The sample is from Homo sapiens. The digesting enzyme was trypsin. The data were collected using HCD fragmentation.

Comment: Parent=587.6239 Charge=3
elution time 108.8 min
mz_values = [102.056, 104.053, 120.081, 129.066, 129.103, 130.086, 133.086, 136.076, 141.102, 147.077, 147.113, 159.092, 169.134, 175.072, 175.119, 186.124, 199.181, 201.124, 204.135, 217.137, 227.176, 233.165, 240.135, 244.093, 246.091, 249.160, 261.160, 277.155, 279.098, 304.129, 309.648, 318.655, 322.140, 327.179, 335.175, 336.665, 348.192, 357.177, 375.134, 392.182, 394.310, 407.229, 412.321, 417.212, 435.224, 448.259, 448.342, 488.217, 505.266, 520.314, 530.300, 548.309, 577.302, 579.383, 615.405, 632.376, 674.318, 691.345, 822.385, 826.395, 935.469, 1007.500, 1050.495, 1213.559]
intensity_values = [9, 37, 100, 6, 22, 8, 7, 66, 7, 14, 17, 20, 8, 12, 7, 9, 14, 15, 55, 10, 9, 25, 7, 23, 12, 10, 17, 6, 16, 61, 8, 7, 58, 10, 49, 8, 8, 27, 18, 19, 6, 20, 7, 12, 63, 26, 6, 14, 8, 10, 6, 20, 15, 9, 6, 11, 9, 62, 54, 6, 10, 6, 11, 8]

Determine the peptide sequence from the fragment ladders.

Given a precursor m/z of 587.6239 and a charge of 3+, the neutral mass equals 1759.850 Da.

y ladder from the C-terminus, baseline water + proton = 19.018:
y1 147.113: +128.095 = K
y2 204.135: +57.022 = G
y3 335.175: +131.040 = M
y4 448.259: +113.084 = L/I
y5 577.302: +129.043 = E
y6 691.345: +114.043 = N
y7 822.385: +131.040 = M
y8 935.469: +113.084 = L/I
y9 1050.495: +115.026 = D
y10 1213.559: +163.064 = Y
Mass difference, last y ion to MH+: 547.30 = a gap, left open

b ladder from the N-terminus, baseline proton = 1.007:
b2 175.072: +174.065 = possibly S + S
b3 322.140: +147.068 = F
b4 435.224: +113.084 = L/I
b5 548.309: +113.085 = L/I
b7 826.395: +278.086 = a gap (could be D + Y, or M + M(+15.99), in either order)

These singly charged ions give only part of the sequence: <gap 174.065>FLLYDLMNELMGK. I and L are not distinguished.

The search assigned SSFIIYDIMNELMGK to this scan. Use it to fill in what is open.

SS weighs 174.064, for the gap of 174.065.
Whole peptide: calculated 1759.852 Da, measured 1759.850.

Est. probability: 0.99
Peak identities:
* 147.113 = y(1)
* 204.135 = y(2)
* 335.175 = y(3)
* 448.259 = y(4)
* 577.302 = y(5)
* 691.345 = y(6)
* 822.385 = y(7)
* 935.469 = y(8)
* 1050.495 = y(9)
* 1213.559 = y(10)
* 175.072 = b(2)
* 322.140 = b(3)
* 435.224 = b(4)
* 548.309 = b(5)
* 826.395 = b(7)
* 129.103 = y(1)-H2O
* 130.086 = y(1)-NH3
* 186.124 = y(2)-H2O
* 674.318 = y(6)-NH3
* 304.129 = b(3)-H2O
* 417.212 = b(4)-H2O
* 530.300 = b(5)-H2O
* 147.077 = a(2)
* 407.229 = a(4)
* 520.314 = a(5)
* 199.181 = II-CO internal
* 227.176 = II internal
* 233.165 = FI-CO internal
* 244.093 = NE internal
* 246.091 = MN internal
* 249.160 = IY-CO internal
* 261.160 = FI internal
* 277.155 = IY internal
* 279.098 = YD internal
* 348.192 = SFI internal
* 357.177 = NEL internal
* 375.134 = MNE internal
* 392.182 = IYD internal
* 488.217 = IMNE internal
* 505.266 = IIYD internal
* 102.056 = imm E
* 104.053 = imm M
* 120.081 = imm F
* 136.076 = imm Y